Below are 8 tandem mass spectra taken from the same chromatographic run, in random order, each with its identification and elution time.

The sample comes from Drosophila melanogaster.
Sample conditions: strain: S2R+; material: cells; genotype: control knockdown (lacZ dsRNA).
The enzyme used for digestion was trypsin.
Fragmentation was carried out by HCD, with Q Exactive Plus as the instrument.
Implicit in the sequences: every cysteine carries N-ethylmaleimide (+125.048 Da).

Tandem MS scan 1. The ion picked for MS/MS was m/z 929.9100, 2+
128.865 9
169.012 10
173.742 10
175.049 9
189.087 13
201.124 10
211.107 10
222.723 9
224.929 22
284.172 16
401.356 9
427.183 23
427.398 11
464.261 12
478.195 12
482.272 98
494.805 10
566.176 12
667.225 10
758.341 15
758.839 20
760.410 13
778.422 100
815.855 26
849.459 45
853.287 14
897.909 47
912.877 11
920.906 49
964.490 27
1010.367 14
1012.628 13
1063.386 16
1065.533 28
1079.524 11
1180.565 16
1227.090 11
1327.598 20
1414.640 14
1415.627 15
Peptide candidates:
1. EVDTSM[+15.9949]DTDAPAQPTHK, firm, 99%
Peak assignments: 284.172 -> y2, 482.272 -> y4, 778.422 -> y7, 849.459 -> y8, 964.490 -> y9, 1065.533 -> y10, 1180.565 -> y11, 1327.598 -> y12, 1414.640 -> y13, 758.341 -> y14^2, 815.855 -> y15^2, 1010.367 -> b9, 464.261 -> y4-H2O, 760.410 -> y7-H2O, 211.107 -> b2-H2O, 427.183 -> b4-H2O, 1063.386 -> b10-H2O, 201.124 -> a2, 897.909 -> precursor-CH4SO^2, 920.906 -> precursor-H2O^2, 189.087 -> TS internal, 758.839 -> y14^2 isotope
Recorded at 39.6 min

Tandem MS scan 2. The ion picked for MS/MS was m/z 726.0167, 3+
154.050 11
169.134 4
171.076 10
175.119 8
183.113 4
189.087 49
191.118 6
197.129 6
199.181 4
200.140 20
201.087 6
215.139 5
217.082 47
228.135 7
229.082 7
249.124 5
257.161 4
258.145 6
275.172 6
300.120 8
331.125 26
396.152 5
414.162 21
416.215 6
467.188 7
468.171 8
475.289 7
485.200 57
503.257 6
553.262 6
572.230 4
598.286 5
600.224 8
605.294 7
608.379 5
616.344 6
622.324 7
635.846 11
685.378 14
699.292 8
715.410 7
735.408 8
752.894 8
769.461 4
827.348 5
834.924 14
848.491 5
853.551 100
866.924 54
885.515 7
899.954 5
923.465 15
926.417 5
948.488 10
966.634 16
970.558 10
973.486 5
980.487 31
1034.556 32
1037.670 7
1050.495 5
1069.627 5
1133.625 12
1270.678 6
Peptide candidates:
1. SENICSFHVGEIIM[+15.9949]SLQK, firm, 99%
Peak assignments: 275.172 -> y2, 475.289 -> y4, 622.324 -> y5, 735.408 -> y6, 848.491 -> y7, 1034.556 -> y9, 1133.625 -> y10, 1270.678 -> y11, 635.846 -> y11^2, 752.894 -> y13^2, 866.924 -> y14^2, 923.465 -> y15^2, 980.487 -> y16^2, 217.082 -> b2, 331.125 -> b3, 257.161 -> y2-H2O, 258.145 -> y2-NH3, 605.294 -> y5-NH3, 970.558 -> y9-CH4SO, 1069.627 -> y10-CH4SO, 834.924 -> y14-CH4SO^2, 948.488 -> y16-CH4SO^2, 189.087 -> a2, 200.140 -> NI-CO internal, 228.135 -> NI internal, 503.257 -> EIIM[+15.9949] internal, 600.224 -> CSFH internal
Recorded at 207.1 min

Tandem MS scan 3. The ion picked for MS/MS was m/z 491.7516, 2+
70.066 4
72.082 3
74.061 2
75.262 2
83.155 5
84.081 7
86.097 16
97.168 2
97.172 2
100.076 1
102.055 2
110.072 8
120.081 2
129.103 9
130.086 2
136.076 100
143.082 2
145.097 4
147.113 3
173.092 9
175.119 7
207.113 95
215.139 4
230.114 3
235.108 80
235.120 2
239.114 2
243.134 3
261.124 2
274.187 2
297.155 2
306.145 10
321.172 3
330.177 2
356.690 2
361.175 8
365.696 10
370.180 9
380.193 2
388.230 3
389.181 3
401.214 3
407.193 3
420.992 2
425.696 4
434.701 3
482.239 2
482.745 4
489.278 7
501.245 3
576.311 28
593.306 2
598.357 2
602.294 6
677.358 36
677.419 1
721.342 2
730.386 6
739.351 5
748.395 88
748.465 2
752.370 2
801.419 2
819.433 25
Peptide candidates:
1. YAATSTNVR, firm, 99%
Peak assignments: 175.119 -> y1, 274.187 -> y2, 388.230 -> y3, 489.278 -> y4, 576.311 -> y5, 677.358 -> y6, 748.395 -> y7, 819.433 -> y8, 235.108 -> b2, 306.145 -> b3, 407.193 -> b4, 330.177 -> y6-H2O^2, 730.386 -> y7-H2O, 365.696 -> y7-H2O^2, 801.419 -> y8-H2O, 401.214 -> y8-H2O^2, 389.181 -> b4-H2O, 207.113 -> a2, 482.745 -> precursor-H2O^2, 143.082 -> AA internal, 145.097 -> AT-CO internal, 173.092 -> AT internal, 361.175 -> ATST internal, 72.082 -> V immonium, 74.061 -> T immonium, 136.076 -> Y immonium
Recorded at 32.0 min

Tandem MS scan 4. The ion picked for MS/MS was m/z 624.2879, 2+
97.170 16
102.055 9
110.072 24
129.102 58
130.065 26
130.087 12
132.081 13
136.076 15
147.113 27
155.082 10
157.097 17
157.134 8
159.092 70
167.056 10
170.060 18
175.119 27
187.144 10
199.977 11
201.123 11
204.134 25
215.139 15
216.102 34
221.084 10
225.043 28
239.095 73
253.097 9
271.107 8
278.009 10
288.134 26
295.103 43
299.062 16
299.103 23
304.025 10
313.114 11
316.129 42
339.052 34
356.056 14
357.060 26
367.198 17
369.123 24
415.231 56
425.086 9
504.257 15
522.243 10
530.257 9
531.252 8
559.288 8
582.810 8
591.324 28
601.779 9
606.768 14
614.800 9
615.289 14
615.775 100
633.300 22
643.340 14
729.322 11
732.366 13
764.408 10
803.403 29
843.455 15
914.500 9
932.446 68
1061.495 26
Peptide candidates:
1. WEEAVEHYGK, firm, 99%
Peak assignments: 147.113 -> y1, 204.134 -> y2, 367.198 -> y3, 504.257 -> y4, 633.300 -> y5, 732.366 -> y6, 803.403 -> y7, 932.446 -> y8, 1061.495 -> y9, 531.252 -> y9^2, 316.129 -> b2, 129.102 -> y1-H2O, 130.087 -> y1-NH3, 522.243 -> y9-H2O^2, 288.134 -> a2, 615.775 -> precursor-NH3^2, 102.055 -> E immonium, 110.072 -> H immonium, 136.076 -> Y immonium, 159.092 -> W immonium
Recorded at 70.2 min

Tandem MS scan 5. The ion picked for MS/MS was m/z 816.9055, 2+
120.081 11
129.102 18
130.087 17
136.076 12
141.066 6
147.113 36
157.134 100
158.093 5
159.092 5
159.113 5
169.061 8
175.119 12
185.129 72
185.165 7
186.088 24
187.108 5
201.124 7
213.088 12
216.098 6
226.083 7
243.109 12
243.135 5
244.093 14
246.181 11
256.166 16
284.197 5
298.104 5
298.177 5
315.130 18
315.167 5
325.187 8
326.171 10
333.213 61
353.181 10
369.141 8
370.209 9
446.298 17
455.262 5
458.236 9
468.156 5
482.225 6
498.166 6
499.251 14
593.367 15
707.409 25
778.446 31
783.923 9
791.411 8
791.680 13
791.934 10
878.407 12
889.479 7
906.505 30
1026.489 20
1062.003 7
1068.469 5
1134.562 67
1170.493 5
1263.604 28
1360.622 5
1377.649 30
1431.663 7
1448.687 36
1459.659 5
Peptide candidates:
1. AIANECQANFISVK, firm, 99%
Peak assignments: 147.113 -> y1, 246.181 -> y2, 333.213 -> y3, 446.298 -> y4, 593.367 -> y5, 707.409 -> y6, 778.446 -> y7, 906.505 -> y8, 1134.562 -> y9, 1263.604 -> y10, 1377.649 -> y11, 1448.687 -> y12, 185.129 -> b2, 256.166 -> b3, 370.209 -> b4, 499.251 -> b5, 129.102 -> y1-H2O, 130.087 -> y1-NH3, 889.479 -> y8-NH3, 1360.622 -> y11-NH3, 1431.663 -> y12-NH3, 353.181 -> b4-NH3, 482.225 -> b5-NH3, 1170.493 -> b10-NH3, 157.134 -> a2, 158.093 -> AN-CO internal, 159.113 -> SV-CO internal, 186.088 -> AN internal, 187.108 -> SV internal, 201.124 -> IS internal, 216.098 -> NE-CO internal, 226.083 -> NE-H2O internal, 244.093 -> NE internal, 315.130 -> ANE internal, 120.081 -> F immonium
Recorded at 145.0 min

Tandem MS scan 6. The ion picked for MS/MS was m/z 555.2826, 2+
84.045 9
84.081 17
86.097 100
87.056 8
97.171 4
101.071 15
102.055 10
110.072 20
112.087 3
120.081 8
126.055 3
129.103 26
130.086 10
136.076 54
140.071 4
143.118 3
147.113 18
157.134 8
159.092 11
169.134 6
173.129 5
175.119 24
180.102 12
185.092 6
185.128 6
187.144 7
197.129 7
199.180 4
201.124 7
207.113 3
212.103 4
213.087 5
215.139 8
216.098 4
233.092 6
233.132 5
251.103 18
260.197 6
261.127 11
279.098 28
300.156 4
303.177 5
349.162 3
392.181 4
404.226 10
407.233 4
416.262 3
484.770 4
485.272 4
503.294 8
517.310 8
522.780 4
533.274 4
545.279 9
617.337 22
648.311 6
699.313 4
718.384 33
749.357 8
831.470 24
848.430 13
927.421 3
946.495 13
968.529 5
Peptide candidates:
1. YDLTNSLQR, firm, 99%
Peak assignments: 175.119 -> y1, 303.177 -> y2, 416.262 -> y3, 503.294 -> y4, 617.337 -> y5, 718.384 -> y6, 831.470 -> y7, 946.495 -> y8, 279.098 -> b2, 392.181 -> b3, 407.233 -> y7-H2O^2, 251.103 -> a2, 173.129 -> SL-CO internal, 187.144 -> LT-CO internal, 197.129 -> LT-H2O internal, 201.124 -> SL internal, 215.139 -> LT internal, 216.098 -> TN internal, 84.045 -> Q-NH3 immonium, 86.097 -> L/I immonium, 87.056 -> N immonium, 101.071 -> Q immonium, 112.087 -> R-NH3 immonium, 136.076 -> Y immonium
Recorded at 93.1 min

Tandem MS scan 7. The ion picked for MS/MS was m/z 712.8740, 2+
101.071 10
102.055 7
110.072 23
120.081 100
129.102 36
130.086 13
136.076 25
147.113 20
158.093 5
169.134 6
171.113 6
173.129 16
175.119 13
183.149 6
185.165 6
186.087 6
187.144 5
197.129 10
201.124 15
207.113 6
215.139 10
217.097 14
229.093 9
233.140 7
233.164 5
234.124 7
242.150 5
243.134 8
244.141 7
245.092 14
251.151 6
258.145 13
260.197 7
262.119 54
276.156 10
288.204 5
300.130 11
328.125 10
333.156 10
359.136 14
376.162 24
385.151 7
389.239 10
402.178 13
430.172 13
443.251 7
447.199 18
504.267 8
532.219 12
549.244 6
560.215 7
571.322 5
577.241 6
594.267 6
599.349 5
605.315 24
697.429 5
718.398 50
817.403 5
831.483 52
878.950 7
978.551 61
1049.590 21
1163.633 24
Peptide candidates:
1. FNNAFIITDIEK, firm, 99%
Peak assignments: 147.113 -> y1, 276.156 -> y2, 389.239 -> y3, 504.267 -> y4, 605.315 -> y5, 718.398 -> y6, 831.483 -> y7, 978.551 -> y8, 1049.590 -> y9, 1163.633 -> y10, 262.119 -> b2, 376.162 -> b3, 447.199 -> b4, 594.267 -> b5, 129.102 -> y1-H2O, 130.086 -> y1-NH3, 258.145 -> y2-H2O, 245.092 -> b2-NH3, 359.136 -> b3-NH3, 430.172 -> b4-NH3, 577.241 -> b5-NH3, 234.124 -> a2, 158.093 -> NA-CO internal, 186.087 -> NA internal, 187.144 -> IT-CO internal, 197.129 -> IT-H2O internal, 215.139 -> IT internal, 229.093 -> NN internal, 243.134 -> IE internal, 300.130 -> NNA internal, 333.156 -> NAF internal, 443.251 -> IITD internal, 102.055 -> E immonium, 120.081 -> F immonium
Recorded at 168.4 min

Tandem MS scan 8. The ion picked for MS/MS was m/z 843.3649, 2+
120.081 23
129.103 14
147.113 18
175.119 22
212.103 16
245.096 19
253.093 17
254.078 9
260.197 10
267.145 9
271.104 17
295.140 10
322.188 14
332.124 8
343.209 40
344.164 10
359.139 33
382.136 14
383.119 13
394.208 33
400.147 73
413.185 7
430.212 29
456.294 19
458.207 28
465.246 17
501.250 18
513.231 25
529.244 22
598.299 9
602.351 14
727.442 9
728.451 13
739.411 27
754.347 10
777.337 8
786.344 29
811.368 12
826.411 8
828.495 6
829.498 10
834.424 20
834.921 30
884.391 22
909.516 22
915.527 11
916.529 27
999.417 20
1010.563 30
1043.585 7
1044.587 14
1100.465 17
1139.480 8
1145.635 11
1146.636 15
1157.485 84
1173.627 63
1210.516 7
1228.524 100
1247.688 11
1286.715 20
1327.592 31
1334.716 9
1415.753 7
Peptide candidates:
1. GGPM[+15.9949]VAGTDGNDFEFR, firm, 99%
Peak assignments: 175.119 -> y1, 322.188 -> y2, 598.299 -> y4, 884.391 -> y7, 999.417 -> y8, 1100.465 -> y9, 1157.485 -> y10, 1228.524 -> y11, 1327.592 -> y12, 786.344 -> y14^2, 212.103 -> b3, 359.139 -> b4, 458.207 -> b5, 529.244 -> b6, 1139.480 -> y10-H2O, 1210.516 -> y11-H2O, 754.347 -> y14-CH4SO^2, 777.337 -> y14-H2O^2, 295.140 -> b4-CH4SO, 394.208 -> b5-CH4SO, 465.246 -> b6-CH4SO, 430.212 -> a5, 501.250 -> a6, 811.368 -> precursor-CH4SO^2, 344.164 -> PM[+15.9949]V internal, 120.081 -> F immonium
Recorded at 117.3 min